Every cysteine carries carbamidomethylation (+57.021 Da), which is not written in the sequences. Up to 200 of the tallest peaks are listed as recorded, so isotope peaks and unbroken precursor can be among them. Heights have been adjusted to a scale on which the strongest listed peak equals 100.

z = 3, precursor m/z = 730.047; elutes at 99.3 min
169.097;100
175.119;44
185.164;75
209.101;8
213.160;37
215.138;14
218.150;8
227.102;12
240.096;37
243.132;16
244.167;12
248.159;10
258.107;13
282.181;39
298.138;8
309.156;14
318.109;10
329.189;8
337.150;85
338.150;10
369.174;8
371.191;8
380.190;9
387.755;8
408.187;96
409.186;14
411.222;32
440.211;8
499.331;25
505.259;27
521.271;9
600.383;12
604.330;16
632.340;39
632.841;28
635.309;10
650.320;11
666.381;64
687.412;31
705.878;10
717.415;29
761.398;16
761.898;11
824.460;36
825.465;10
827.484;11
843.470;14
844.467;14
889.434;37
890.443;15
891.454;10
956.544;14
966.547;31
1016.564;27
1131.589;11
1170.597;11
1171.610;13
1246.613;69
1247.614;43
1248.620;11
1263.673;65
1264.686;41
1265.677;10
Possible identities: {"[-17.0265]-QQPALEQFPEAAAHSTPVKR": 0.90}
Formula: C97H150N28O30
Cleavages seen: 13 of 19
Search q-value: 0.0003
Neutral mass: 2187.119 Da
Interpreted peaks: int. PA = 169.097, y_1 = 175.119, int. AH = 209.101, int. LE-28 = 215.138, int. PE = 227.102, b_2 = 240.096, int. LE = 243.132, int. EQ = 258.107, int. PAL = 282.181, int. PEA = 298.138, a_3 = 309.156, b_3 = 337.150, b_3 isotope = 338.150, int. PEAA = 369.174, int. LEQ = 371.191, a_4 = 380.190, b_4 = 408.187, int. PALE = 411.222, int. PEAAA = 440.211, y_4 = 499.331, b_5 = 521.271, y_5 = 600.383, y_12^2+ = 632.340, y_12^2+ isotope = 632.841, b_6 = 650.320, y_6 = 687.412, y_13^2+ = 705.878, y_14-17^2+ = 761.398, y_14-17^2+ isotope = 761.898, y_7 = 824.460, y_7 isotope = 825.465, y_9 = 966.547, y_12 = 1263.673, y_12 isotope = 1264.686

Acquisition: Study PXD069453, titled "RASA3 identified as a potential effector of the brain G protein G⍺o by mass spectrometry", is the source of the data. Taxonomy: Mus musculus. Sample conditions: material: whole brain lysate immunoprecipitate; treatment: anti-Gαo IP, GTPγS; dose: 100 µM nucleotide; extract: gel plug in-gel tryptic digest. Enzymatic digestion was performed using trypsin. For these measurements the instrument was Q Exactive Plus.